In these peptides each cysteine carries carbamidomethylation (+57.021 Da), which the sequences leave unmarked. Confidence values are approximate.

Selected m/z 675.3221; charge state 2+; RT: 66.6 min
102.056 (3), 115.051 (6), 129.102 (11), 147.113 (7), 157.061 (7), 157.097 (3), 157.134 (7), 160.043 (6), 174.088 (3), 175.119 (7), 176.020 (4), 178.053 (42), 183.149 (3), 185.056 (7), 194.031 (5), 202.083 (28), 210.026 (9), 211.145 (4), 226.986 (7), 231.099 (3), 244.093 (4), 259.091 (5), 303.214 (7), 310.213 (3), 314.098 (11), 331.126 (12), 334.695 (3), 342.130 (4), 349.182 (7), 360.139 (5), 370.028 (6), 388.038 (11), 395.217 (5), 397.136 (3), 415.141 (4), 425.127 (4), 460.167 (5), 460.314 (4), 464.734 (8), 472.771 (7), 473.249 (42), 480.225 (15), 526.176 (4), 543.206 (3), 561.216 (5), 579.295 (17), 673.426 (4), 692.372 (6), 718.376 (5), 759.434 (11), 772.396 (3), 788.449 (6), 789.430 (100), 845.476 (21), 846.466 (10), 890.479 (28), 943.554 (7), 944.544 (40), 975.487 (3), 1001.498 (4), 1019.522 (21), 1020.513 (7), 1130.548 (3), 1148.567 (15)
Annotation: y1 +R = 175.12, y3 +SS = 349.18, y4 +M = 480.23, y5 +V = 579.30, y6 +I = 692.37, y7 +P = 789.43, y7++ = 395.22, y8 +T = 890.48, y9 +E = 1019.52, y10 +E = 1148.57, b2 +SN = 202.08, b3 +E = 331.13, b4 +E = 460.17, b5 +T = 561.22, y7-NH3 = 772.40, y9-H2O = 1001.50, y10-H2O = 1130.55, b2-NH3 = 185.06, b3-NH3 = 314.10, b5-H2O = 543.21, a2 = 174.09, int PI-CO = 183.15, int PI = 211.15, int ET = 231.10, int NE = 244.09, int EE = 259.09, int PIV = 310.21, int EET-H2O = 342.13, int EET = 360.14, imm(E) = 102.06
Suggested sequence: SNEETPIVMSSR
Assignment confidence: 99%
Chemical formula: C54H92N16O22S
Calculated monoisotopic mass: 1348.6293 Da
Precursor error: +0.3 ppm
Backbone bonds with an ion: 9 of 11
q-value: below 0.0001
Protein: Protein-arginine kinase (mcsB, P65205)
Position in protein: 15-26
Protein's organism: Staphylococcus aureus
Measured neutral mass: 1348.630 Da
Residues whose order the peaks leave open: S1-N2

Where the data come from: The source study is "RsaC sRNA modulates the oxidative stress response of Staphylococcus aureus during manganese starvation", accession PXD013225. The sample originates from Staphylococcus aureus. Experimental condition: material: cytoplasmic proteins; method: label-free nanoLC-MS/MS. enzyme=trypsin.